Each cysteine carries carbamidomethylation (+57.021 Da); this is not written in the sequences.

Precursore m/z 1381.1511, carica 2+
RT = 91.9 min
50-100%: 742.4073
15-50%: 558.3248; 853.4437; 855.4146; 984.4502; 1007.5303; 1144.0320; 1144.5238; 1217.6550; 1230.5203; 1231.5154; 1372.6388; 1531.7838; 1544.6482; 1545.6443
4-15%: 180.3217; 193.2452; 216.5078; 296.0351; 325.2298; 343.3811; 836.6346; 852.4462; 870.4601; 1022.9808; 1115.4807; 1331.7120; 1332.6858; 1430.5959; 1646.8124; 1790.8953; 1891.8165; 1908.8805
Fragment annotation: 742.4073 -> y7 | 1144.5238 -> y20++ M+1 | 558.3248 -> y5 | 1372.6388 -> parent-NH3++ | 853.4437 -> y8-NH3 | 984.4502 -> b8 | 1217.6550 -> y11 | 1144.0320 -> y20++ | 1531.7838 -> y14 | 1231.5154 -> b10 M+1 | 1230.5203 -> b10 | 1545.6443 -> b13 M+1 | 1544.6482 -> b13 | 855.4146 -> b7 | 1007.5303 -> y9 | 870.4601 -> y8 | 1115.4807 -> b9 | 1331.7120 -> y12 | 1430.5959 -> b12 | 1891.8165 -> b16 | 1646.8124 -> y15 | 852.4462 -> y8-H2O
Proposed peptide: FIVDGWHEMDAENPLHQPSPSLNK, highly likely, 90%
Monoisotopic mass: 2760.2966 Da; Bond coverage: 11 of 23; Species: Homo sapiens; Neutral mass: 2760.288 Da; Order not shown by the fragments: F1-D4, G5-H7, A11-E12, P14-L15, P18-S19, P20-K24

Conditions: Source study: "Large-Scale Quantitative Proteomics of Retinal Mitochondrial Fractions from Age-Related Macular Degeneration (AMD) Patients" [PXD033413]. Species sampled: Homo sapiens. The peptides result from digestion with trypsin. Source instrument: Orbitrap Fusion Lumos.